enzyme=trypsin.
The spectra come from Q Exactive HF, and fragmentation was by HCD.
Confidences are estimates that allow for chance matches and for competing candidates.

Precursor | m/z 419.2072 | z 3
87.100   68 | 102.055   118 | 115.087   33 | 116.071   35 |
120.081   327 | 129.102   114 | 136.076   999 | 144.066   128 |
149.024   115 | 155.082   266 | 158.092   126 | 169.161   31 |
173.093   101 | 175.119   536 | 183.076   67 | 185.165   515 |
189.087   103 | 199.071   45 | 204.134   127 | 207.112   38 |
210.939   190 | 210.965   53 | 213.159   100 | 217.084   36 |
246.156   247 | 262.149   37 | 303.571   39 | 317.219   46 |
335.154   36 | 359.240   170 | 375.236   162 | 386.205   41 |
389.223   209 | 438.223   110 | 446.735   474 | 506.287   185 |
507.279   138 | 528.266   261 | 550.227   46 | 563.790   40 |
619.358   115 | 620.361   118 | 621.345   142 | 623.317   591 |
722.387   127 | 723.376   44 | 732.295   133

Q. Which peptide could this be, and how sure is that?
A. EAYDRDFLAR, 0.99

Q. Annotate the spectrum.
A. a1 (102.055), F immonium (120.081), Y immonium (136.076), y1-NH3 (158.092), a2 (173.093), y1 (175.119), b2-H2O (183.076), y2 (246.156), y3 (359.240), y6^2 (389.223), y7-NH3^2 (438.223), y7^2 (446.735), y8^2 (528.266), internal-YDRD (550.227), y9^2 (563.790), b6-H2O (732.295)

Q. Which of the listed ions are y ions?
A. y1, y2, y3, y6, y7, y8 and y9.